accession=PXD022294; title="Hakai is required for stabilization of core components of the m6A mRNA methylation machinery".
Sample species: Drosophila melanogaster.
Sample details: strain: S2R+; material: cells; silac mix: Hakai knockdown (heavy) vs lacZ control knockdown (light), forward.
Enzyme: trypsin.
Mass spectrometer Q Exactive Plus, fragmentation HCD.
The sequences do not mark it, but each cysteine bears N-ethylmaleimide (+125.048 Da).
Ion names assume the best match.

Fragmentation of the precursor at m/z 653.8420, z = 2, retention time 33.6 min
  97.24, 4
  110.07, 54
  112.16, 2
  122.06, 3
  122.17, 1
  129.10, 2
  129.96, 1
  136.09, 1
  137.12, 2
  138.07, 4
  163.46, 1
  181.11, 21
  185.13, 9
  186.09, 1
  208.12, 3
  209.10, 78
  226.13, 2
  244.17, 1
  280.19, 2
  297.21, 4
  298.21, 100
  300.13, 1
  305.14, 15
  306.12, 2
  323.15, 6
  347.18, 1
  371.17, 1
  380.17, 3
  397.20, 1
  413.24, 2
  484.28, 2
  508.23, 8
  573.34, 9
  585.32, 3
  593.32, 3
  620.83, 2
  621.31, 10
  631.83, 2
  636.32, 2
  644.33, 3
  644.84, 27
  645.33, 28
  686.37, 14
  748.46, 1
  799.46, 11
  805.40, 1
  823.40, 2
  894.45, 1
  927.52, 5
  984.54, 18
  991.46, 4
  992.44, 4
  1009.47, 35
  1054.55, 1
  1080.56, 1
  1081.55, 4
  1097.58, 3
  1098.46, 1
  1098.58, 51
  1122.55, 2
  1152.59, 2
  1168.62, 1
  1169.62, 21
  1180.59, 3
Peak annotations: 110.07 is immonium H; 181.11 is a2; 185.13 is y1; 186.09 is int AN; 209.10 is b2; 298.21 is y2; 300.13 is int NGQ; 305.14 is b3-H2O; 306.12 is b3-NH3; 323.15 is b3; 371.17 is int ANGQ; 380.17 is b4; 413.24 is y3; 484.28 is y4; 508.23 is b5; 585.32 is y5; 593.32 is a6; 621.31 is b6; 644.84 is precursor-H2O 2+; 645.33 is precursor-NH3 2+; 686.37 is y6; 799.46 is y7; 805.40 is b8-H2O; 823.40 is b8; 894.45 is b9; 927.52 is y8; 984.54 is y9; 991.46 is b10-H2O; 992.44 is b10-NH3; 1009.47 is b10; 1081.55 is y10-NH3; 1098.58 is y10; 1122.55 is b11; 1152.59 is y11-NH3; 1169.62 is y11
Proposed peptides:
* HANGQITTADLR(+10.01)	99%
Formula: C47[13C]6H89N15[15N]4O19; Monoisotopic mass: 1305.6665 Da; Precursor mass error: +2.3 ppm; Share of listed intensity explained: 89%; Backbone bonds with an ion: 11 of 11; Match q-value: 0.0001; Source protein: Succinate dehydrogenase [ubiquinone] flavoprotein subunit, mitochondrial (SdhA, Q94523); Species: Drosophila melanogaster; Residues the ladder does not order: none